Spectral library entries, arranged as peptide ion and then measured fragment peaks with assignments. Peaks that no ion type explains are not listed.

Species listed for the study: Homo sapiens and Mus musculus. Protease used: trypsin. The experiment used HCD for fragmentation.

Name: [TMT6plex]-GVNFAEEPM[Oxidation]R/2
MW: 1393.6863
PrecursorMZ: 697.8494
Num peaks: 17
175.118 12 y1
230.169 28 intact tag
287.191 4 b1
355.208 17 y3-CH4SO
358.264 5 a2
386.258 4 b2
484.250 8 y4-CH4SO
500.302 6 b3
619.374 5 a4
647.370 6 b4
665.850 100 precursor-CH4SO^2
718.406 6 b5
819.447 4 a6
847.448 14 b6
945.436 4 y8-CH4SO
948.499 6 a7
976.487 16 b7
Posterior probability: 99%

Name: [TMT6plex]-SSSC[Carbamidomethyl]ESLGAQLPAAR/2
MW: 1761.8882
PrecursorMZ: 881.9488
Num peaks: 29
169.096 12 internal-PA
175.118 42 y1
230.169 100 intact tag
240.134 16 internal-PAA
246.156 10 y2
289.206 15 a1
317.199 26 b1
397.218 35 y4-NH3
404.234 17 b2
414.245 38 y4
491.264 15 b3
527.328 17 y5
752.342 11 a5
780.337 29 b5
783.444 25 y8
867.375 31 b6
872.948 20 precursor-H2O^2
896.532 11 y9
980.460 16 b7
983.559 29 y10
1037.471 22 b8
1080.514 9 a9
1108.517 28 b9
1236.565 33 b10
1272.630 15 y12
1349.647 13 b11
1359.665 18 y13
1446.689 19 b12
1588.771 11 b14
Posterior probability: 99%

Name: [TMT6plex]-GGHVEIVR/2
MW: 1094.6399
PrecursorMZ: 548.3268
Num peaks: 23
110.071 15 imm. H
158.092 8 y1-NH3
175.119 73 y1
230.170 36 intact tag
257.161 13 y2-NH3
274.187 9 y2
287.191 7 b1
290.673 17 b4^2
344.212 8 b2
355.195 100 b5^2
387.271 21 y3
411.736 28 b6^2
453.277 8 a3
481.271 45 b3
516.310 20 y4
539.813 6 precursor-NH3^2
552.346 6 a4
580.340 18 b4
681.387 9 a5
709.382 53 b5
794.468 9 a6
809.459 7 y7
822.464 21 b6
Posterior probability: 99%

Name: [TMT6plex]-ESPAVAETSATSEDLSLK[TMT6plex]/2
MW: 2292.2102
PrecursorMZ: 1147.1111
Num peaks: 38
230.169 100 intact tag
256.128 9 internal-SPA
268.164 7 internal-PAV
331.217 36 a1
359.212 87 b1
376.275 96 y1
418.249 25 a2
428.229 7 b2-H2O
446.244 79 b2
468.246 6 internal-PAVAE
489.359 35 y2
576.390 54 y3
586.340 22 a4
614.334 69 b4
685.405 39 a5
689.473 68 y4
713.401 83 b5
784.437 40 b6
804.498 25 y5
913.478 34 b7
933.537 10 y6
1014.526 15 b8
1020.569 19 y7
1083.546 11 b9-H2O
1101.562 14 b9
1121.619 25 y8
1138.093 18 precursor-H2O^2
1172.593 13 b10
1192.664 16 y9
1273.635 8 b11
1279.688 21 y10
1380.737 26 y11
1509.772 15 y12
1562.808 7 y13-H2O
1580.810 27 y13
1604.740 24 b14
1717.812 7 b15
1847.965 11 y16
Posterior probability: 99%

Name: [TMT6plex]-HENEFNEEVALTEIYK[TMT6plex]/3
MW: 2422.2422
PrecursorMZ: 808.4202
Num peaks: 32
230.169 47 intact tag
231.097 10 internal-TE
244.092 8 internal-EN
367.228 11 b1
370.182 22 b4^2
373.135 11 internal-ENE
376.275 55 y1
443.716 21 b5^2
492.225 10 b6-NH3^2
496.271 13 b2
500.737 46 b6^2
539.338 88 y2
556.746 11 b7-NH3^2
565.258 90 b7^2
610.312 13 b3
620.774 7 b8-H2O^2
621.266 24 b8-NH3^2
629.779 100 b8^2
652.422 39 y3
679.312 19 b9^2
739.356 31 b4
763.455 7 y4-H2O
781.464 28 y4
882.511 36 y5
886.424 32 b5
995.592 11 y6
1000.466 18 b6
1066.633 13 y7
1129.505 15 b7
1258.545 26 b8
1357.622 7 b9
1428.650 7 b10
Posterior probability: 99%

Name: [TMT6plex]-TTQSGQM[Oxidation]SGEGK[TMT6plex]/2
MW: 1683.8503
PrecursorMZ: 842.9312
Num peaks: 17
230.170 35 intact tag
303.224 5 a1
331.219 9 b1
376.277 7 y1
432.268 5 b2
433.298 13 y2
560.328 8 b3
619.365 12 y4
647.360 7 b4
704.381 5 b5
706.401 9 y5
789.434 11 y6-CH4SO
804.449 7 a6
810.939 100 precursor-CH4SO^2
832.443 10 b6
974.518 6 y8-CH4SO
1061.551 7 y9-CH4SO
Posterior probability: 99%